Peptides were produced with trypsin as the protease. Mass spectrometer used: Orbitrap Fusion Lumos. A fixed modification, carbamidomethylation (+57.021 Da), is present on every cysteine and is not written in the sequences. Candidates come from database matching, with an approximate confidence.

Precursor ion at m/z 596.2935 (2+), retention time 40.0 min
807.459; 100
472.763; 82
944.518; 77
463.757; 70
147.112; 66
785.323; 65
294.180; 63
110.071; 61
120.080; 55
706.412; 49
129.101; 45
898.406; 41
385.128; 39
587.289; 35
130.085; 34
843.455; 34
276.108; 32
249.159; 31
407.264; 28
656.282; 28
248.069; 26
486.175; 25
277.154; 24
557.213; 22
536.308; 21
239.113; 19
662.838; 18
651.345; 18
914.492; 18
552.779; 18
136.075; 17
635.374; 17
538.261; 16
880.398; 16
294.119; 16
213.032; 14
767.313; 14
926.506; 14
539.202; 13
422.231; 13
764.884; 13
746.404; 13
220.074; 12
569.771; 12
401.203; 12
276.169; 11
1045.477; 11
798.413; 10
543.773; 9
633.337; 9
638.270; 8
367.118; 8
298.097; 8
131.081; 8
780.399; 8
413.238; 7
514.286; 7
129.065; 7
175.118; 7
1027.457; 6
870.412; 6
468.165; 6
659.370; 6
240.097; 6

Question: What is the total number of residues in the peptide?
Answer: A total of 10 residues.

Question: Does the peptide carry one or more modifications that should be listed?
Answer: No modifications to list.

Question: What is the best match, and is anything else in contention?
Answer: SCHTAVELFK
Certainty: 99%
Could also be: none

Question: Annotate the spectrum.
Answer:
110.071: Imm-H
120.080: Imm-F
129.101: y1-H2O
130.085: y1-NH3
147.112: y1
220.074: a2
239.113: internal HT
248.069: b2
276.169: y2-H2O
277.154: y2-NH3
294.180: y2
298.097: internal CH
367.118: b3-H2O
385.128: b3
401.203: internal TAVE
407.264: y3
413.238: internal AVEL
463.757: y8-H2O^2
468.165: b4-H2O
472.763: y8^2
486.175: b4
536.308: y4
539.202: b5-H2O
543.773: y9-H2O^2
552.779: y9^2
557.213: b5
587.289: p-H2O^2
635.374: y5
638.270: b6-H2O
656.282: b6
706.412: y6
767.313: b7-H2O
785.323: b7
807.459: y7
870.412: a8
880.398: b8-H2O
898.406: b8
926.506: y8-H2O
944.518: y8
1027.457: b9-H2O
1045.477: b9